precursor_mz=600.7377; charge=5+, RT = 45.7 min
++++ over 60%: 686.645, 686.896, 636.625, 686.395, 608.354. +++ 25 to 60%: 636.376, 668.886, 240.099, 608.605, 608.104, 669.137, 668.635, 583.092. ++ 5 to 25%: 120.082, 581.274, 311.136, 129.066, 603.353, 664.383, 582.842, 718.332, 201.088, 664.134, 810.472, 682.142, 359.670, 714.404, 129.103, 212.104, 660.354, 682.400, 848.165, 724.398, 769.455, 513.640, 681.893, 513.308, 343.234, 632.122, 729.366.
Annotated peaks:
- 581.274: y5
- 718.332: y6 +H
- 359.670: y6(2+)
- 660.354: y11(2+)
- 724.398: y12(2+) +K
- 810.472: y22(3+)
- 848.165: y23(3+) +L
- 240.099: b2-18
- 311.136: b3-18
- 120.082: imm. F
Rank 1: EQAELTGLRLASLGLKFNKIVHSSMTR
Probability: 0.60

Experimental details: This sample is of Homo sapiens origin. enzyme=trypsin. The experiment used HCD for fragmentation.